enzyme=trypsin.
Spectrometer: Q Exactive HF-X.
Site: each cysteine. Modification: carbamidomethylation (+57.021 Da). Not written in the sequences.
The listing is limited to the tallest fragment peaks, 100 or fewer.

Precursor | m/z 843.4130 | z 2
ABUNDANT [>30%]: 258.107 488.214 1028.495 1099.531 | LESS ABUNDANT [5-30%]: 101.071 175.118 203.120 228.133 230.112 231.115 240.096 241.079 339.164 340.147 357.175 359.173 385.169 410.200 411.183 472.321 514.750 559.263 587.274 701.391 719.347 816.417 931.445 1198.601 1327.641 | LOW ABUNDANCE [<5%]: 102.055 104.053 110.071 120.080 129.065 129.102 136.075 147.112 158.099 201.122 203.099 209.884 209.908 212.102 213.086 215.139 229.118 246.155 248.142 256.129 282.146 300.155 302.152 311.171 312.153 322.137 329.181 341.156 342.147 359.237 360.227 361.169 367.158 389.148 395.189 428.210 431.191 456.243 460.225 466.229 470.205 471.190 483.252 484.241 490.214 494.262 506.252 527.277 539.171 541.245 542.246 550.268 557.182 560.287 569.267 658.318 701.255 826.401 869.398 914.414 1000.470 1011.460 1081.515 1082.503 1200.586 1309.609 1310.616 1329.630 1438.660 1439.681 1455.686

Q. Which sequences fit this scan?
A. MVQEVAPDDNDLLAR
Reliability: confident, 99%

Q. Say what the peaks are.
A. y1 at 175.118, y2 at 246.155, y3 at 359.237, y4 at 472.321, y6 at 701.391, y7 at 816.417, y8 at 931.445, y8^2 at 466.229, y9 at 1028.495, y9^2 at 514.750, y10 at 1099.531, y10^2 at 550.268, y11 at 1198.601, y12 at 1327.641, y13 at 1455.686, b2 at 231.115, b3 at 359.173, b4 at 488.214, b6 at 658.318, y8-NH3 at 914.414, y9-NH3 at 1011.460, y10-H2O at 1081.515, y10-NH3 at 1082.503, y12-NH3 at 1310.616, y13-NH3 at 1438.660, y13-H2O^2 at 719.347, b3-NH3 at 342.147, b4-H2O at 470.205, b4-NH3 at 471.190, b5-H2O at 569.267, a2 at 203.120, int(EV-CO) at 201.122, int(PD) at 213.086, int(VQ) at 228.133, int(EV) at 229.118, int(QE-CO) at 230.112, int(QE-H2O) at 240.096, int(QE) at 258.107, int(EVA) at 300.155, int(VQE-H2O) at 339.164, int(VQE) at 357.175, int(QEVA) at 428.210, int(VQEV) at 456.243, int(PDDND) at 557.182, Q immonium at 101.071, E immonium at 102.055, M immonium at 104.053